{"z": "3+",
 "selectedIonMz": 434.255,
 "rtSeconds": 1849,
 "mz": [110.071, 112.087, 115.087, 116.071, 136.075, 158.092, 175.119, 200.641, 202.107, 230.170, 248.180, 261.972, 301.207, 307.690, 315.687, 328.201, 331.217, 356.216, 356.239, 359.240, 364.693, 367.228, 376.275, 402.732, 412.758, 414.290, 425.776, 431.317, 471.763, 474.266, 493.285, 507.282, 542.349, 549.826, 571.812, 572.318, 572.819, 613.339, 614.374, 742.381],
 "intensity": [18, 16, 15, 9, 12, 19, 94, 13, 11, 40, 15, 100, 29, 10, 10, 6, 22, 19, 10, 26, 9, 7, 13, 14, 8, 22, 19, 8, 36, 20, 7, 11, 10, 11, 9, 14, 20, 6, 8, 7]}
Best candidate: [TMT6plex]-ALQERDALR
Confidence: secure, 99%
Mods: a TMT 6/10/11-plex tag on the N-terminus; Formula: C52[13C]4H98N17[15N]O17; Calculated monoisotopic mass: 1299.7462 Da; Precursor neutral mass: 1299.743 Da; Residues the ladder does not order: none
Ions assigned: y_1 +R at 175.119 | y_3 +AL at 359.240 | y_4 +D at 474.266 | y_5(2+) +R at 315.687 | b_1 +[TMT6plex]-A at 301.207 | b_2 +L at 414.290 | b_3 +Q at 542.349 | b_6(2+) +ERD at 471.763 | b_7(2+) +A at 507.282 | y_1-NH3 at 158.092 | y_5-NH3 at 613.339 | y_6-NH3 at 742.381 | imm(R-NH3) at 112.087 | whole tag at 230.170

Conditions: Digestion enzyme: trypsin.